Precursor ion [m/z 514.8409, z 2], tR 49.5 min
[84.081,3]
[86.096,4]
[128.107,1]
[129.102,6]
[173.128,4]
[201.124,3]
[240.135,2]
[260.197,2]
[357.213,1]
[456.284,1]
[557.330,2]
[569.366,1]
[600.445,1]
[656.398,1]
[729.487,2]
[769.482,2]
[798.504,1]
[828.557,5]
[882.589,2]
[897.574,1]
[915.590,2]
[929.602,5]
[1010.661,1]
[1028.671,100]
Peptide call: VTVEKVIKI
Conf.: 99%
Calculated monoisotopic mass: 1027.6641 Da
Intensity explained: 90%
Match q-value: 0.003
Taxon: Homo sapiens
Observed mass: 1027.667 Da
Explained peaks: 260.197 = y2; 600.445 = y5; 729.487 = y6; 828.557 = y7; 929.602 = y8; 201.124 = b2; 557.330 = b5; 656.398 = b6; 769.482 = b7; 897.574 = b8; 173.128 = a2; 1028.671 = precursor; 357.213 = int. VEK; 456.284 = int. VEKV; 84.081 = imm K-NH3; 86.096 = imm L/I

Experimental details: The sample is from Homo sapiens. Experimental condition: run type: fraction series; strain: SK-N-MC expressing HLA-A*02:01; material: cells; health: Ewing sarcoma; treatment: untreated; extract: HLA class I peptides (bb7.2 immunoprecipitation); fraction: 10. No protease digestion was performed before the peptides were measured. The mass spectrometer used for acquisition was Orbitrap Fusion.